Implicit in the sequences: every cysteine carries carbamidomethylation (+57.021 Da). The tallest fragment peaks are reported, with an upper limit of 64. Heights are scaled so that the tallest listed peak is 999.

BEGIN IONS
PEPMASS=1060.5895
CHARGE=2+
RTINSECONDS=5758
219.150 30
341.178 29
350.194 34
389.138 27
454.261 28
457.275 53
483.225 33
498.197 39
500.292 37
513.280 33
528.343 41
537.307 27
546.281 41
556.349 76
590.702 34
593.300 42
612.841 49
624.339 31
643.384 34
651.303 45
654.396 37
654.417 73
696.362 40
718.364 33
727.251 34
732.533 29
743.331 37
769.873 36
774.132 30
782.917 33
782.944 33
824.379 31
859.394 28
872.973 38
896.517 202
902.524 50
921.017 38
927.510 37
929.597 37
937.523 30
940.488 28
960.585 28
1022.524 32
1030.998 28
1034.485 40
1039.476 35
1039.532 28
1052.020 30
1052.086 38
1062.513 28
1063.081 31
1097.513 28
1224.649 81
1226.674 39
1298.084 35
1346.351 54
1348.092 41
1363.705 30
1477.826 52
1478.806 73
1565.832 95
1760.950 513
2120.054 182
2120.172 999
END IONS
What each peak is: 654.417 y6, 1224.649 y11, 612.841 y11++, 1477.826 y14 +GPV, 782.917 y15++ +S, 1760.950 y17 +PV, 937.523 y18++ +L, 457.275 b4, 556.349 b5 +V, 643.384 b6 +S, 896.517 b9 +GPV, 1565.832 b15, 219.150 a2, 1052.086 precursor-NH3++, 2120.172 precursor, 341.178 int PVSG
Peptide call: FVLPVSGPVPWGTEVPGLIR, probability 90%
Modifications: none
Formula: C102H158N24O25
Calculated mass: 2119.1830 Da
Precursor error: -8.7 ppm
Matched intensity: 56%
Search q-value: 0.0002
Organism: Bos taurus
Precursor neutral mass: 2119.164 Da
Residues the ladder does not order: F1-V2, G7-V9, P10-E14, P16-R20

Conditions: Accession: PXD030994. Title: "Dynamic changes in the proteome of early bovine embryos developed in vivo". Biological source: Bos taurus. The proteins had been digested by trypsin. The spectra were recorded on timsTOF Pro.